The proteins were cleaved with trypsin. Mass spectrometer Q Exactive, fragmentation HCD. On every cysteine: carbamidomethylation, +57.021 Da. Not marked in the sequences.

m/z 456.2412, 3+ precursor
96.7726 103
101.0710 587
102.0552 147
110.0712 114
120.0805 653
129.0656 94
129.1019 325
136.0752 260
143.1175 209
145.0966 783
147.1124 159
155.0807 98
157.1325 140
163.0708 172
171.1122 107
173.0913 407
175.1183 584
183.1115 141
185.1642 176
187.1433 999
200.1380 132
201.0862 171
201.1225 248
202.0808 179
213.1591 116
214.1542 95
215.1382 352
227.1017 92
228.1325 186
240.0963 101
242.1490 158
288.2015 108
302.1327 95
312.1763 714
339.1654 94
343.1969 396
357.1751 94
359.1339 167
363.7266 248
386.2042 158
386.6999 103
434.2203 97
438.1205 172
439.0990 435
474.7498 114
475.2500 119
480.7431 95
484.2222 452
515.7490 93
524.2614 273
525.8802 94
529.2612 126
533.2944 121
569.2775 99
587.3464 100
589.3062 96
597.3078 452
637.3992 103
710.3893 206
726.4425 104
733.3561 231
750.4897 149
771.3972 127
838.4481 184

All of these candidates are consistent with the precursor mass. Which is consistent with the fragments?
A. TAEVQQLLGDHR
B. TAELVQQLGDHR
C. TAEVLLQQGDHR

Answer A: TAEVQQLLGDHR.

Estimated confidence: firm
Annotation: 175.1183: y1, 312.1763: y2, 484.2222: y4, 597.3078: y5, 710.3893: y6, 838.4481: y7, 533.2944: y9^2+, 173.0913: b2, 302.1327: b3, 529.2612: b5, 474.7498: y8-H2O^2+, 475.2500: y8-NH3^2+, 589.3062: y10-NH3^2+, 155.0807: b2-H2O, 145.0966: a2, 339.1654: EVQ-H2O internal, 357.1751: EVQ internal, 101.0710: Q immonium, 102.0552: E immonium, 110.0712: H immonium